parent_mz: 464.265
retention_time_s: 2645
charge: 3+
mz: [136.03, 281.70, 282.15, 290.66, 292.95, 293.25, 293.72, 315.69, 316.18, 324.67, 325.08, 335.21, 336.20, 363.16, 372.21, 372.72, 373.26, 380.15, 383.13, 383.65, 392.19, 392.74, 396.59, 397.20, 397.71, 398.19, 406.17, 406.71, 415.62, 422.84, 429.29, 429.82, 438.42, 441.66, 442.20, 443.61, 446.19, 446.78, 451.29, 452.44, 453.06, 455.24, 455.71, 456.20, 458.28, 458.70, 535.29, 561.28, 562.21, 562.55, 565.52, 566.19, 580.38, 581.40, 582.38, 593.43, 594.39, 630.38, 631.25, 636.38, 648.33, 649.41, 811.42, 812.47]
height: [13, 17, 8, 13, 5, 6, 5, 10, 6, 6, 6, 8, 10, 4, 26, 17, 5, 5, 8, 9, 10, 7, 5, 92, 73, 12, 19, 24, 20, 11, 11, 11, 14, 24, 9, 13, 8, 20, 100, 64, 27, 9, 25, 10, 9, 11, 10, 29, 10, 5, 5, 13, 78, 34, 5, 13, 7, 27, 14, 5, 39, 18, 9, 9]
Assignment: [TMTpro]-AGQSYEK[TMTpro] - secure, 99%
Formula: C49[13C]14H101N11[15N]4O19
Monoisotopic mass: 1389.7749 Da
Matched intensity: 45%
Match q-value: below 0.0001
Protein match: Peptidase S8/S53 domain-containing protein (KY5_5080, A0A291QEW0)
Position in protein: 896-902
Protein's organism: Streptomyces formicae
Measured neutral mass: 1389.773 Da
Stretches of unproven order: A1-Q3
Fragment assignments:
m/z 451.29: y1+
m/z 580.38: y2+
m/z 290.66: y2++
m/z 372.21: y3++
m/z 415.62: y4++
m/z 561.28: b3+
m/z 648.33: b4+
m/z 324.67: b4++
m/z 811.42: b5+
m/z 406.17: b5++
m/z 397.20: b5-H2O++
m/z 458.28: precursor-H2O+++
m/z 136.03: Y immonium
m/z 562.21: b3+ M+1
m/z 581.40: y2+ M+1
m/z 649.41: b4+ M+1

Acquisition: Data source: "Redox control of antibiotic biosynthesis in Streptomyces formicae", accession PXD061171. Sample organism: Streptomyces formicae. Biomass from SFM agar (5 days, cellophane) lysed in SDS, chloroform/methanol precipitation, trypsin digestion in SDC, TMT16plex labelling, pooled, high-pH reversed-phase fractionation, LC-MS/MS on Orbitrap Eclipse. Conditions of this sample: material: whole-cell biomass; medium: SFM agar; time: 5 days growth. The enzyme used for digestion was trypsin. Tandem mass spectra were obtained on Orbitrap Eclipse by means of CID fragmentation. Fragment masses are of low resolution, good to about 0.5 m/z.